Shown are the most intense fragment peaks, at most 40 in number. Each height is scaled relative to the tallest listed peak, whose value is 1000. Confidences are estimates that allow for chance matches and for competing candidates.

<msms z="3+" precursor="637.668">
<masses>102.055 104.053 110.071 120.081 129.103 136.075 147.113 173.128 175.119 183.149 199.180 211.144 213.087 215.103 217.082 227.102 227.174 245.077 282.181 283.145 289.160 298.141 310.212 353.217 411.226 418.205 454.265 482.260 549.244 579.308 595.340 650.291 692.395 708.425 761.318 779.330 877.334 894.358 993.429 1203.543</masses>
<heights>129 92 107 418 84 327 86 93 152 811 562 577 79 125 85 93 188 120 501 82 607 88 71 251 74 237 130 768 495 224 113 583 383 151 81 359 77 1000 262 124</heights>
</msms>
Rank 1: LLPIAAEPLVDETMENR
Conf.: confident
Other candidates: none
Molecular formula: C83H139N21O28S
Monoisotopic mass: 1909.9819 Da
Explained intensity: 82%
Bonds covered: 10 of 16
Precursor neutral mass: 1909.982 Da
Ions assigned: 102.055 (immonium E), 104.053 (immonium M), 175.119 (y1+), 183.149 (int LP-CO), 199.180 (a2+), 211.144 (int LP), 215.103 (int VD), 217.082 (int DE-CO), 227.102 (int EP), 227.174 (b2+), 245.077 (int DE), 282.181 (int PIA), 289.160 (y2+), 298.141 (int AEP), 310.212 (int PLV), 353.217 (int PIAA), 418.205 (y3+), 482.260 (int PIAAE), 549.244 (y4+), 579.308 (int PIAAEP), 650.291 (y5+), 708.425 (b7+), 761.318 (y6-H2O+), 779.330 (y6+), 877.334 (y7-NH3+), 894.358 (y7+), 993.429 (y8+), 1203.543 (y10+)

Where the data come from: Protease used: trypsin. Note that the instrument was Q Exactive. Fragments with a clear isotope pattern were recalculated as singly charged ions.